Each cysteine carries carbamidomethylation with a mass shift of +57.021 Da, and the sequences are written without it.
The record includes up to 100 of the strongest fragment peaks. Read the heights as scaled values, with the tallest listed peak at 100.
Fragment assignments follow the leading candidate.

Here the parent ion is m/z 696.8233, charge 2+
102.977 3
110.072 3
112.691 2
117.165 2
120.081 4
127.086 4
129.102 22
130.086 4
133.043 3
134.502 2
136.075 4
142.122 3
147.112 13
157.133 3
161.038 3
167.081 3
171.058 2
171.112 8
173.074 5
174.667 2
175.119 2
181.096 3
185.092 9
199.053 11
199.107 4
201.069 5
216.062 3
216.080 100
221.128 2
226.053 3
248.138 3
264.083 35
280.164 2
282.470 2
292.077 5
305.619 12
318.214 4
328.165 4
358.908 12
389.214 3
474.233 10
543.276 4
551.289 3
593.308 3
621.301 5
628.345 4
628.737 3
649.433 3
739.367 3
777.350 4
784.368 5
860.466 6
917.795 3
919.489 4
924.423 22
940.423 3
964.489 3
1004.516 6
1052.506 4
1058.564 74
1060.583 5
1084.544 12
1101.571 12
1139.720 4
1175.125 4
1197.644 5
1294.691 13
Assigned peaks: F immonium at 120.081, y1-H2O at 129.102, y1-NH3 at 130.086, a1 at 133.043, Y immonium at 136.075, y1 at 147.112, a2 at 264.083, b2 at 292.077, y2 at 318.214, PTFQ internal at 474.233, y8²⁺ at 551.289, PTFQF internal at 621.301, y4 at 628.345, PTFQFY internal at 784.368, y7 at 1004.516, y8-NH3 at 1084.544, y8 at 1101.571
Ranked matches: {"CMPTFQFYK(carb)K": "75%"}
Measured neutral mass: 1391.632 Da

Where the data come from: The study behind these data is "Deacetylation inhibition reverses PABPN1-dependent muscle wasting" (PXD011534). Species sampled: Mus musculus. Muscle protein reduced (DTT), alkylated (IAA), trypsin-digested; acetyl-lysine peptides enriched with PTMScan immunoaffinity beads, C18 cleanup; one-hour gradient on Q Exactive HF, technical duplicates. Experimental condition: genotype: PABPN1 knockdown (shRNA); extract: acetyl-lysine peptide enrichment. The proteins underwent trypsin digestion.